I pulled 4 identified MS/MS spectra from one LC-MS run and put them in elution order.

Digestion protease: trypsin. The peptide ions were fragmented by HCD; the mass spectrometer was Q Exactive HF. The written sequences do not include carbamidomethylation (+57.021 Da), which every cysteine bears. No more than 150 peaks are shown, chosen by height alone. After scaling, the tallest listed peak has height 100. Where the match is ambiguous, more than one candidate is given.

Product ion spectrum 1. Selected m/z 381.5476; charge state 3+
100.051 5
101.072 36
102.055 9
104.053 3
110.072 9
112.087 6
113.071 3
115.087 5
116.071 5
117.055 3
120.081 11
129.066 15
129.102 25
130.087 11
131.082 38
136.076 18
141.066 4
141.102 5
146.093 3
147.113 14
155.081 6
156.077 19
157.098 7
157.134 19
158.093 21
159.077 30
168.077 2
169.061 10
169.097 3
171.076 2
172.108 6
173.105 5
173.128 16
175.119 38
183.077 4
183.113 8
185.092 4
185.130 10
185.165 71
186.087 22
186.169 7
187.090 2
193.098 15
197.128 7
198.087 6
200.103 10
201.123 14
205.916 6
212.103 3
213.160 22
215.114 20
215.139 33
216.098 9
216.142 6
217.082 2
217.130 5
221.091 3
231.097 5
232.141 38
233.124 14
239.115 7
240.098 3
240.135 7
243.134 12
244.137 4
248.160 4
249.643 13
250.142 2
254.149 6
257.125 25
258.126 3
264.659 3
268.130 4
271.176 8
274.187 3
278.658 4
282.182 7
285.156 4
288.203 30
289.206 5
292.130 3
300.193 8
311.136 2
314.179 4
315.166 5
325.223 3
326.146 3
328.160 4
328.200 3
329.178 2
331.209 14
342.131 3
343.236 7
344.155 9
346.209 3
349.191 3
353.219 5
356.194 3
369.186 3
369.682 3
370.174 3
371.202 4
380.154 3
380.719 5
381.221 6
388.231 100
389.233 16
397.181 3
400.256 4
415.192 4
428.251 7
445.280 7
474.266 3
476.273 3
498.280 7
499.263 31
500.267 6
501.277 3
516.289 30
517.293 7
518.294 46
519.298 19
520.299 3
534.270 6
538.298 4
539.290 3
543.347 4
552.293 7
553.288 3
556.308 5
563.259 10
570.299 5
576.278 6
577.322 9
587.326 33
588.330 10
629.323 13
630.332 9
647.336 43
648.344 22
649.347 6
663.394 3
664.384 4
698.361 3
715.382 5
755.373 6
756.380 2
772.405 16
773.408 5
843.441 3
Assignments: 175.119 y1, 232.141 y2, 331.209 y3, 388.231 y4, 516.289 y5, 587.326 y6, 715.382 y7, 772.405 y8, 843.441 y9, 213.160 b2, 300.193 b3, 428.251 b5, 556.308 b6, 158.093 y1-NH3, 215.114 y2-NH3, 314.179 y3-NH3, 371.202 y4-NH3, 499.263 y5-NH3, 570.299 y6-NH3, 698.361 y7-NH3, 755.373 y8-NH3, 282.182 b3-H2O, 353.219 b4-H2O, 538.298 b6-H2O, 185.165 a2, 400.256 a5, 198.087 internal SAG-H2O, 216.098 internal SAG, 257.125 internal AGQ, 285.156 internal QGV, 328.160 internal QAQ, 344.155 internal SAGQ, 356.194 internal AQGV, 101.072 imm. Q, 112.087 imm. R-NH3, 186.169 a2 iso1, 258.126 internal AGQ iso1, 389.233 y4 iso1, 500.267 y5-NH3 iso1, 517.293 y5 iso1, 588.330 y6 iso1, 756.380 y8-NH3 iso1, 773.408 y8 iso1
What it could be: {"VLSAGQAQGVGR": "99%"}
Intensity explained: 42% | Bonds covered: 10 of 11 | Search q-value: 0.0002 | Precursor neutral mass: 1141.621 Da

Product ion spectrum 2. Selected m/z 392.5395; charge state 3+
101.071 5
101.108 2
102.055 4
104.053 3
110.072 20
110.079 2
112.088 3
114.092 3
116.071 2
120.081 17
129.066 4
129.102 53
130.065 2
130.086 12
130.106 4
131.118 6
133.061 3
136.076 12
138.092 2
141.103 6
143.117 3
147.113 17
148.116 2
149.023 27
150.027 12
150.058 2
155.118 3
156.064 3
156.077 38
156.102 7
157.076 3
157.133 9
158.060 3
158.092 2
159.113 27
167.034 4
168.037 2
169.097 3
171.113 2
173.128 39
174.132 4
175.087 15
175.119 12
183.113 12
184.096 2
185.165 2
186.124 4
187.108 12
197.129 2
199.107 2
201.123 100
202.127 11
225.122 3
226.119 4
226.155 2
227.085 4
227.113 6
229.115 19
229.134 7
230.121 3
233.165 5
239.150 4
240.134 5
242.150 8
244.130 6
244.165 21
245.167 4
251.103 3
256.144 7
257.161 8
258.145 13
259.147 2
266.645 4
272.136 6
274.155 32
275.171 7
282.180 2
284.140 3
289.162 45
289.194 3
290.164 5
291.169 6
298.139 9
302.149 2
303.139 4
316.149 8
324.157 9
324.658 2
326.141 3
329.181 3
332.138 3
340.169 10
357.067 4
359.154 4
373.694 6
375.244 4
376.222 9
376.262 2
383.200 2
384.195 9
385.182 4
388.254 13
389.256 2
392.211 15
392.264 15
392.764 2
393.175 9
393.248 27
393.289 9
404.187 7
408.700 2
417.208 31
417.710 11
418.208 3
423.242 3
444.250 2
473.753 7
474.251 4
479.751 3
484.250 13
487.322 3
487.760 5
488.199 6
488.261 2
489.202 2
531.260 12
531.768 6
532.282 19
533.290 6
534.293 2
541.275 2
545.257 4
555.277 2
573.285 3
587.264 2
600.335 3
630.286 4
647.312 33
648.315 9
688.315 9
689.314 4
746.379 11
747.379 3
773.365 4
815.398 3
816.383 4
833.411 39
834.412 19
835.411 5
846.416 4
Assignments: 175.119 y1, 289.162 y2, 404.187 y3, 532.282 y4, 266.645 y4^2+, 647.312 y5, 324.157 y5^2+, 746.379 y6, 373.694 y6^2+, 833.411 y7, 417.208 y7^2+, 473.753 y8^2+, 531.260 y9^2+, 229.115 b2, 158.092 y1-NH3, 272.136 y2-NH3, 630.286 y5-NH3, 815.398 y7-H2O, 816.383 y7-NH3, 408.700 y7-NH3^2+, 201.123 a2, 298.139 internal DIS-H2O, 316.149 internal DIS, 359.154 internal DKD, 101.108 imm. K, 112.088 imm. R-NH3, 202.127 a2 iso1, 230.121 b2 iso1, 290.164 y2 iso1, 324.658 y5^2+ iso1, 417.710 y7^2+ iso1, 418.208 y7^2+ iso2, 474.251 y8^2+ iso1, 533.290 y4 iso1, 534.293 y4 iso2, 648.315 y5 iso1, 747.379 y6 iso1, 834.412 y7 iso1, 835.411 y7 iso2
What it could be: {"IDISVDKDNR picked at isotope +1": "99%"}
Intensity explained: 37% | Bonds covered: 9 of 9 | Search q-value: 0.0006 | Precursor neutral mass: 1174.597 Da (M+1 peak)

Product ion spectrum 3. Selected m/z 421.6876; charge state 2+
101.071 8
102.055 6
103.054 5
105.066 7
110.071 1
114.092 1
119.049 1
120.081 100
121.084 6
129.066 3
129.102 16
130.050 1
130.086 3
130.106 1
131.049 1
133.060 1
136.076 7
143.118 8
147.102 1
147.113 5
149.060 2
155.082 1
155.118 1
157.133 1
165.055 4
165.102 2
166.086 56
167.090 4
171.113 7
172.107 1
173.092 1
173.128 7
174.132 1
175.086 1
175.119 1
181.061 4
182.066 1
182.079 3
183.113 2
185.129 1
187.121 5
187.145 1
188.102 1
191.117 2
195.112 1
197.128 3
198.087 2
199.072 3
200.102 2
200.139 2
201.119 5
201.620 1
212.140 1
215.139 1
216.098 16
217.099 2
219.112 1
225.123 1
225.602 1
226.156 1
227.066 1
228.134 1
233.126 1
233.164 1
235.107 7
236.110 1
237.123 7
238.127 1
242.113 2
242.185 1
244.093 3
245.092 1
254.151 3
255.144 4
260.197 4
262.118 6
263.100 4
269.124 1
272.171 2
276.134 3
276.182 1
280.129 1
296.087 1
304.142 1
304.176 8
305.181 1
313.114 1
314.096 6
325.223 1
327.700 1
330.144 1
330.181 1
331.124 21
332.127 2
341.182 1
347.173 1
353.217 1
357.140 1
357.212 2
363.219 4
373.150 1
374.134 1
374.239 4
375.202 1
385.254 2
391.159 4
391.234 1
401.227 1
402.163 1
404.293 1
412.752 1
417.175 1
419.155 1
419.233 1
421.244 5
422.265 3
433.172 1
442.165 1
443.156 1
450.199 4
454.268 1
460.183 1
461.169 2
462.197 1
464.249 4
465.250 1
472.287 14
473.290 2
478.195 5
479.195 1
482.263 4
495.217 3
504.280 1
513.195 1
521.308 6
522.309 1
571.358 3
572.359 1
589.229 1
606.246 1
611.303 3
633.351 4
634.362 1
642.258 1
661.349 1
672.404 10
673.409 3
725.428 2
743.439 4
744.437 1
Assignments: 166.086 y1, 237.123 y2, 216.098 b2, 331.124 b3, 478.195 b4, 606.246 b5, 219.112 y2-H2O, 347.173 y3-H2O, 198.087 b2-H2O, 199.072 b2-NH3, 313.114 b3-H2O, 314.096 b3-NH3, 460.183 b4-H2O, 461.169 b4-NH3, 589.229 b5-NH3, 188.102 a2, 450.199 a4, 172.107 internal QA-CO, 200.102 internal QA, 235.107 internal DF-CO, 244.093 internal QD, 263.100 internal DF, 276.134 internal FQ, 391.159 internal QDF, 462.197 internal DFQA, 101.071 imm. Q, 120.081 imm. F, 121.084 imm. F iso1, 167.090 y1 iso1, 217.099 b2 iso1, 236.110 internal DF-CO iso1, 238.127 y2 iso1, 332.127 b3 iso1, 479.195 b4 iso1
What it could be: {"SQDFQAF": "95%"}
Intensity explained: 49% | Bonds covered: 5 of 6 | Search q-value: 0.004 | Precursor neutral mass: 841.361 Da

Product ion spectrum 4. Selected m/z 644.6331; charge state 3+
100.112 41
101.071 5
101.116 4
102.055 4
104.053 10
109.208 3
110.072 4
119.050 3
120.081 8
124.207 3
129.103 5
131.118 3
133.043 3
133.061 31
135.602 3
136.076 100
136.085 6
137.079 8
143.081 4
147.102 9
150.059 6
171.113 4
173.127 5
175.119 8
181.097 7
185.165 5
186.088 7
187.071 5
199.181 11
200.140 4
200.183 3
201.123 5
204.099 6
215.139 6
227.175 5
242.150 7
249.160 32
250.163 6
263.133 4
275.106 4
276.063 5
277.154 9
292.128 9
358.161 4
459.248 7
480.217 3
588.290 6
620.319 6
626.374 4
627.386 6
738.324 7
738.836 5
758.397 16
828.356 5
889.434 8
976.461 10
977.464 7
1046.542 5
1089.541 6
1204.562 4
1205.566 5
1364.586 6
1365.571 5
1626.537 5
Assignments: 175.119 y1, 459.248 y3, 588.290 y4, 758.397 y6, 889.434 y7, 976.461 y8, 1089.541 y9, 1204.562 y10, 1364.586 y11, 828.356 y13^2+, 277.154 b2, 480.217 y8-NH3^2+, 738.324 y12-NH3^2+, 249.160 a2, 171.113 internal GL, 173.127 internal LS-CO, 201.123 internal LS, 276.063 internal CD, 292.128 internal YQ, 101.071 imm. Q, 102.055 imm. E, 104.053 imm. M, 110.072 imm. H, 120.081 imm. F, 133.043 imm. C(cam), 136.076 imm. Y, 137.079 imm. Y iso1, 250.163 a2 iso1, 977.464 y8 iso1, 1205.566 y10 iso1
What it could be: {"YIYQCDLSMGLEHFR": "99%"}
Intensity explained: 58% | Bonds covered: 10 of 14 | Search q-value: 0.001 | Precursor neutral mass: 1930.877 Da